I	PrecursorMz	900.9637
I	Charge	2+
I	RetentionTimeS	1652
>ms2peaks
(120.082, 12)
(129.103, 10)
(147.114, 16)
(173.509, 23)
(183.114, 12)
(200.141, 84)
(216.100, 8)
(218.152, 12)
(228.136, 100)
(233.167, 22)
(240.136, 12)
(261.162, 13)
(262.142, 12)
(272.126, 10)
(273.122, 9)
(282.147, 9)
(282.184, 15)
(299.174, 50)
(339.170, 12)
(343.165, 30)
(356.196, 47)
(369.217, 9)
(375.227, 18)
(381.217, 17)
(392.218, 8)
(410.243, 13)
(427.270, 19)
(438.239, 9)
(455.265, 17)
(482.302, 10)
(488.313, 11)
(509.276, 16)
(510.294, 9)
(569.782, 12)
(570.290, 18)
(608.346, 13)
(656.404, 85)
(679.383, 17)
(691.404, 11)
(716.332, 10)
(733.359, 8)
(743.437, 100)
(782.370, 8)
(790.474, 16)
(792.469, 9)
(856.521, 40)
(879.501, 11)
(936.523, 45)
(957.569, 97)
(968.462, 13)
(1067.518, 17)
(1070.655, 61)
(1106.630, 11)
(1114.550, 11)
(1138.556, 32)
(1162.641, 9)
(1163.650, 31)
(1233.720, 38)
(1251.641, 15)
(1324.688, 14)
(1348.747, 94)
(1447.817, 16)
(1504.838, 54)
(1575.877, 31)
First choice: FLTDPIDEYAFTQLK, low, 40%
Assignments:
mz,ion
120.08,imm(F)
129.10,y1-H2O
147.11,y1
233.17,a2
261.16,b2
1114.55,y9
1324.69,y11

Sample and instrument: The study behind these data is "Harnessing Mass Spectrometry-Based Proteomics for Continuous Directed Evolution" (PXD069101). The analysed material came from Saccharomyces cerevisiae. Conditions of this sample: method: nano C18 LC, Orbitrap Fusion DDA, label-free. The proteins underwent trypsin digestion. Fragmented using HCD.